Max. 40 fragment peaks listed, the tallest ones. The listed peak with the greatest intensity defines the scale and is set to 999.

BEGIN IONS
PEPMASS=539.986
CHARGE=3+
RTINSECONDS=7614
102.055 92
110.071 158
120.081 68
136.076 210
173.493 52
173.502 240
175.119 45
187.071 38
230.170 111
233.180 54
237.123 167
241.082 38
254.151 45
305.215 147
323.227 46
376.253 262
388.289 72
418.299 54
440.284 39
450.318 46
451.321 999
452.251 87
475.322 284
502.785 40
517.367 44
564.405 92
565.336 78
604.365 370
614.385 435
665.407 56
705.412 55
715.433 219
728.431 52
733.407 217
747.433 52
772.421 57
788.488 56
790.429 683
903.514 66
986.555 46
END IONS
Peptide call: [TMTpro]-AVEEGLTYK[TMTpro]
Confidence: 0.99
Mods: a TMTpro tag on the N-terminus and a TMTpro tag on K9 | Calculated monoisotopic mass: 1616.9271 Da | Backbone bonds with an ion: 8 of 8 | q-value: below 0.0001 | Source protein: RRP12-like protein (Rrp12, Q6P5B0) | Residues: 475-483 | Order not shown by the fragments: none
Fragment matches: 451.321 = y1, 790.429 = b5, 614.385 = y2, 604.365 = b3, 475.322 = b2, 376.253 = b1, 715.433 = y3, 733.407 = b4, 136.076 = Imm-Y, 305.215 = cleaved tag, 102.055 = Imm-E, 903.514 = b6, 772.421 = b5-18, 705.412 = a4, 986.555 = b7-18, 187.071 = EG internal

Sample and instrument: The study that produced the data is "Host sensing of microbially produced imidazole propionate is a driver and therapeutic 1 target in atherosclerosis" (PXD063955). The sample analysed here came from Mus musculus. Proteins were digested with trypsin. The mass spectrometer used was Orbitrap Fusion, with HCD as the fragmentation method.